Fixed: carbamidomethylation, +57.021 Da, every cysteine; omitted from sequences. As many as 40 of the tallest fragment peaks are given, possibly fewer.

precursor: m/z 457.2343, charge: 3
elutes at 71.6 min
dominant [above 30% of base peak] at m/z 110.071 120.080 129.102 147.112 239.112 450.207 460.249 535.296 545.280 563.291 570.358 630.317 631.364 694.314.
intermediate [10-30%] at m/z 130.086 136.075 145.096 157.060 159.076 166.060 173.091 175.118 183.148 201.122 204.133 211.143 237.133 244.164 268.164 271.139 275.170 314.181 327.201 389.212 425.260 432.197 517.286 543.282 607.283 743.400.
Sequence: HTGPGILSM(ox)ANAGK, 0.99
PTMs: oxidation on M9
Chemical formula: C57H96N18O19S
Theoretical neutral mass: 1368.6820 Da
Precursor mass error: -0.7 ppm
Explained intensity: 69%
Backbone bonds with an ion: 10 of 13
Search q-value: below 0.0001
Explained peaks:
* 147.112 = y1
* 204.133 = y2
* 275.170 = y3
* 389.212 = y4
* 460.249 = y5
* 607.283 = y6
* 694.314 = y7
* 239.112 = b2
* 450.207 = b5
* 563.291 = b6
* 129.102 = y1-H2O
* 130.086 = y1-NH3
* 543.282 = y6-CH4SO
* 630.317 = y7-CH4SO
* 743.400 = y8-CH4SO
* 432.197 = b5-H2O
* 545.280 = b6-H2O
* 535.296 = a6
* 159.076 = int. TG
* 201.122 = int. LS
* 268.164 = int. PGI
* 110.071 = immonium H

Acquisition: The biological material was derived from Sparus aurata. The sample: material: skin mucus; treatment: hypoxia. The proteins had been digested by trypsin. Instrument | Q Exactive.